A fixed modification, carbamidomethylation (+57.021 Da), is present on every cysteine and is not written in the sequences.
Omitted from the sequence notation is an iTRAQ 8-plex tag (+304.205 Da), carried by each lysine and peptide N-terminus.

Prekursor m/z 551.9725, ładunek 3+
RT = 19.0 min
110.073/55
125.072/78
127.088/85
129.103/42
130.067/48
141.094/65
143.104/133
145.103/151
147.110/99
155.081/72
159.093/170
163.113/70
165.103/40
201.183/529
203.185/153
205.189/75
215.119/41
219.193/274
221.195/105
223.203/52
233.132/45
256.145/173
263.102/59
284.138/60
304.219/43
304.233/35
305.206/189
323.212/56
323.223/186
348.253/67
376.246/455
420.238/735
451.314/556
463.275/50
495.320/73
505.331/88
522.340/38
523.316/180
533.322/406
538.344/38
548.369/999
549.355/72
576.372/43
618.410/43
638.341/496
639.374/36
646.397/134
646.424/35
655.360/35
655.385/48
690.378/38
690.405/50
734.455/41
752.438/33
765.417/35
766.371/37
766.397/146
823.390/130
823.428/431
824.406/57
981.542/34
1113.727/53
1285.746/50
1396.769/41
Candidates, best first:
1. AFDQGPWPK: 99%
Modified residues: only the fixed ones | Molecular formula: C64[13C]14H116N18[15N]2O19 | Mass error: -10.8 ppm | Explained intensity: 45% | Bond coverage: 8 of 8 | Residues the ladder does not order: none
Identified fragments: 451.314 is y1+ | 548.369 is y2+ | 734.455 is y3+ | 376.246 is b1+ | 523.316 is b2+ | 638.341 is b3+ | 766.397 is b4+ | 823.428 is b5+ | 348.253 is a1+ | 495.320 is a2+ | 127.088 is int(GP-CO) | 155.081 is int(GP) | 256.145 is int(PW-CO) | 263.102 is int(FD) | 284.138 is int(PW) | 159.093 is imm. W

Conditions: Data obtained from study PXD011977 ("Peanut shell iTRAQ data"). The biological source of the sample is Arachis hypogaea. Experimental condition: run type: fraction series; material: shell; extract: high-pH reversed-phase peptide fraction; itraq channels: mixed treatment conditions. Digestion protease: trypsin. For these measurements the instrument was TripleTOF 5600.